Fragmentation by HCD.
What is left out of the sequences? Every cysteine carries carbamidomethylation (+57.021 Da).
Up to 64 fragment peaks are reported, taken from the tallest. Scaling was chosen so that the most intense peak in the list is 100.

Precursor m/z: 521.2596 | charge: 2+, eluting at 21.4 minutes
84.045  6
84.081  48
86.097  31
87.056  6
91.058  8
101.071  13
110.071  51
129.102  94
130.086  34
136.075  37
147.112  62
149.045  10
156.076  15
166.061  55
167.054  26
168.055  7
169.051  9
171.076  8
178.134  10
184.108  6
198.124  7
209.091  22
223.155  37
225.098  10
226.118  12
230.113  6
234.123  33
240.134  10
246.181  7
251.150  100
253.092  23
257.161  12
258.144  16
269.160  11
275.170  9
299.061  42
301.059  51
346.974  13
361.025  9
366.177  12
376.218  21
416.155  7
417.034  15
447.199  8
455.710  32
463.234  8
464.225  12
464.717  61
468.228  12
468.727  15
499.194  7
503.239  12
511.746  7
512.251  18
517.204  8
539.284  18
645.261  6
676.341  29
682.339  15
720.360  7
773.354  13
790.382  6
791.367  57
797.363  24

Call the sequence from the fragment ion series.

With a charge of 2+, the precursor at m/z 521.2596 amounts to 1040.505 Da as a neutral molecule.

y series, read from the C-terminus, beginning at water plus a proton (19.018):
y1 147.112: +128.094 = K
y2 275.170: +128.058 = Q
y3 376.218: +101.048 = T
y4 539.284: +163.066 = Y
y5 676.341: +137.057 = H
y6 791.367: +115.026 = perhaps D
MH+ exceeds the last y ion by 250.14, corresponding to a mass that would fit H + L/I

The b series is read from the N-terminus and starts from a proton (1.007):
b2 251.150: +250.143 = a mass that would fit H + L/I
b3 366.177: +115.027 = perhaps D
b4 503.239: +137.062 = H

Result: [250.143 Da][115.027 Da]HYTQK, incomplete where a mass is shown.

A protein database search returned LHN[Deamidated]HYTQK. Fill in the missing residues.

250.143 = LH (calculated 250.143)
115.027 = N[Deamidated] (calculated 115.027)
Peptide mass: 1040.504 Da (calculated).

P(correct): 0.99
What each peak is: 251.150 b2; 129.102 y1-H2O; 147.112 y1; 464.717 y7++; 791.367 y6; 110.071 imm H; 84.081 imm K-NH3; 136.075 imm Y; 223.155 a2; 130.086 y1-NH3; 455.710 y7-H2O++; 86.097 imm L/I; 676.341 y5; 253.092 HN[Deamidated] internal; 376.218 y3; 512.251 precursor-H2O++; 539.284 y4; 258.144 y2-NH3; 773.354 y6-H2O; 101.071 imm Q; 257.161 y2-H2O; 366.177 b3; 503.239 b4; 225.098 HN[Deamidated]-CO internal; 275.170 y2; 517.204 N[Deamidated]HYT internal; 416.155 N[Deamidated]HY internal; 84.045 imm Q-NH3; 230.113 TQ internal